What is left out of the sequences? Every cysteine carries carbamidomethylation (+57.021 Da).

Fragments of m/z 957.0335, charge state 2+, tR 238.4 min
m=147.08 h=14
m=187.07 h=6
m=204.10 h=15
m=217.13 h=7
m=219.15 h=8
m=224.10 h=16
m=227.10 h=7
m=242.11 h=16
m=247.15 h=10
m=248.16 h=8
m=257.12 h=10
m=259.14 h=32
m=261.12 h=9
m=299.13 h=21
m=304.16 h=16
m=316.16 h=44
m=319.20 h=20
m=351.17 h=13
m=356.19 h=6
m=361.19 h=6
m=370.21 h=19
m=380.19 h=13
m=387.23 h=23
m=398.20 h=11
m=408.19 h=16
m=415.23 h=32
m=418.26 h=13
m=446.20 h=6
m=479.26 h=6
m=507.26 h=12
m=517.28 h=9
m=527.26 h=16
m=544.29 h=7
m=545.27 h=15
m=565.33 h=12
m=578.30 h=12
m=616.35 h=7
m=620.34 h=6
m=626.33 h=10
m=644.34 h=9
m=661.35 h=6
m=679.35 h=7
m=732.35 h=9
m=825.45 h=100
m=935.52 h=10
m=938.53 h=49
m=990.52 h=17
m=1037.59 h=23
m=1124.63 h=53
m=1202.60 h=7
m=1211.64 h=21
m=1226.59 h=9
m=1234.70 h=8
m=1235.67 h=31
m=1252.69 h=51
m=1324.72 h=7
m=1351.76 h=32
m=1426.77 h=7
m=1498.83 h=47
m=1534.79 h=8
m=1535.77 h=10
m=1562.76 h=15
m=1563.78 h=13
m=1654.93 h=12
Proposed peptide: SK[Carbamyl]GVFVQSVLPYFVATK (50%) / [Carbamyl]-SKGVFVQSVLPYFVATK (50%)
Protein: Very-long-chain 3-oxoacyl-CoA reductase (HSD17B12, Q53GQ0)
Protein positions: 222-238
Precursor neutral mass: 1912.052 Da
Fragment assignments, taking the likeliest candidate: 219.15 = internal VF-CO | 242.11 = b2-NH3 | 247.15 = internal VF | 248.16 = y2 | 259.14 = b2 | 261.12 = internal PY | 299.13 = b3-NH3 | 304.16 = internal GVF | 316.16 = b3 | 319.20 = y3 | 387.23 = a4 | 398.20 = b4-NH3 | 408.19 = internal PYF | 415.23 = b4 | 418.26 = y4 | 479.26 = b9-H2O 2+ | 507.26 = internal PYFV | 544.29 = b5-H2O | 545.27 = b5-NH3 | 565.33 = y5 | 578.30 = internal PYFVA | 644.34 = b6-NH3 | 679.35 = internal PYFVAT | 825.45 = y7 | 938.53 = y8 | 1037.59 = y9 | 1124.63 = y10 | 1235.67 = y11-NH3 | 1252.69 = y11 | 1351.76 = y12 | 1498.83 = y13 | 1654.93 = y15

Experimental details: The sample under study is from Homo sapiens. Recorded for this sample: strain: LoVo. Digestion enzyme: trypsin. Precursors were fragmented using HCD.